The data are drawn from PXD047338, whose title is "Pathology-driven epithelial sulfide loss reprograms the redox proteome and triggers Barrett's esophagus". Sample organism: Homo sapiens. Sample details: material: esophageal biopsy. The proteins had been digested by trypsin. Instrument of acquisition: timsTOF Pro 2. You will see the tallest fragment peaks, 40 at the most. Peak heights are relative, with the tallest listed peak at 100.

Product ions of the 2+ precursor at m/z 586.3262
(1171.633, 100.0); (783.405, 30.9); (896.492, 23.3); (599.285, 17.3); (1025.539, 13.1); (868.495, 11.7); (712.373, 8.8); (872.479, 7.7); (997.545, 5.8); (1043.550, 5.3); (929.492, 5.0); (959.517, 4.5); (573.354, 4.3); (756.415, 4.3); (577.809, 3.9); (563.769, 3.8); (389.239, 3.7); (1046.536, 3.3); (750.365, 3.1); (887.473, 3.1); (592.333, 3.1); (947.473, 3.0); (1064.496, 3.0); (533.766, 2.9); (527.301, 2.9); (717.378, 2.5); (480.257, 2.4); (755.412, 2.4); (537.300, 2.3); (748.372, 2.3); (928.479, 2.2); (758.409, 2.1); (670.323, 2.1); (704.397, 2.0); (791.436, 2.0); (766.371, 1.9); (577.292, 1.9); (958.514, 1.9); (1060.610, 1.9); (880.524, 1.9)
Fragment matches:
* 389.239 = y3+ +LEK
* 573.354 = y5+ +LA
* 887.473 = y8+ +QAD
* 958.514 = y9+ +A
* 599.285 = b6+
* 712.373 = b7+ +L
* 783.405 = b8+ +A
* 896.492 = b9+ +L
* 1025.539 = b10+ +E
* 766.371 = b8-NH3+
* 755.412 = a8+
* 868.495 = a9+
* 577.809 = precursor-NH3++
* 1171.633 = precursor+
Proposed sequence: GRAQADLALEK
Reliability: near certain, 99%
Modified residues: none | Monoisotopic mass: 1170.6357 Da | Error: +1.8 ppm | Backbone bonds with an ion: 7 of 10 | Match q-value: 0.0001 | Protein match: Nuclear mitotic apparatus protein 1 (NUMA1, Q14980) | Observed mass: 1170.638 Da | Order taken from the database: G1-R2, Q4-D6